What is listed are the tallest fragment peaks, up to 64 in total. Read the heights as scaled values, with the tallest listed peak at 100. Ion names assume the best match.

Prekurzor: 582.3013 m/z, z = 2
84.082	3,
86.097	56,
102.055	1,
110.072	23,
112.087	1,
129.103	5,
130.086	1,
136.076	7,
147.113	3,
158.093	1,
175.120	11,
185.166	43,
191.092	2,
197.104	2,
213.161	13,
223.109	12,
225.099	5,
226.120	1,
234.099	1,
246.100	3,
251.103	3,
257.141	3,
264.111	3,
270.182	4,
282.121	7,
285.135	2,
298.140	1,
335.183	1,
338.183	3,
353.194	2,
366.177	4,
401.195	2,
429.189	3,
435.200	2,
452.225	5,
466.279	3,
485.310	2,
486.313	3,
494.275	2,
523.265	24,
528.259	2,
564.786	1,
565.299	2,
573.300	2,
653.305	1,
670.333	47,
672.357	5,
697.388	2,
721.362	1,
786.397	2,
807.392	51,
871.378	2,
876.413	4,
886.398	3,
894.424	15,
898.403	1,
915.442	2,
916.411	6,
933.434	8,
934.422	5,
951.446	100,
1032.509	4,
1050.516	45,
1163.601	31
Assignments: 175.120 = y1 +R, 338.183 = y2 +Y, 452.225 = y3 +N, 523.265 = y4 +A, 670.333 = y5 +F, 807.392 = y6 +H, 894.424 = y7 +S, 951.446 = y8 +G, 1050.516 = y9 +V, 213.161 = b2 +IV, 270.182 = b3 +G, 494.275 = b5 +SH, 158.093 = y1-17, 435.200 = y3-17, 653.305 = y5-17, 876.413 = y7-18, 933.434 = y8-18, 934.422 = y8-17, 1032.509 = y9-18, 185.166 = a2, 466.279 = a5, 573.300 = prec-18^2+, 1163.601 = prec, 197.104 = int. SH-28, 225.099 = int. SH, 257.141 = int. HF-28, 264.111 = int. GSH-18, 282.121 = int. GSH, 285.135 = int. HF, 429.189 = int. GSHF, 86.097 = immonium L/I, 110.072 = immonium H, 112.087 = immonium R-17, 136.076 = immonium Y
Peptide call: IVGSHFANYR, almost certain
Mods: none | Molecular formula: C53H78N16O14 | Theoretical neutral mass: 1162.5883 Da | Mass error: -0.3 ppm | Intensity explained: 87% | Bond coverage: 9 of 9 | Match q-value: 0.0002

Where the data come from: Organism: Streptomyces rimosus subsp. rimosus. Enzyme: trypsin. The mass spectrometer was Q Exactive HF. Fragment m/z values are singly charged equivalents where a charge could be assigned, and as recorded otherwise.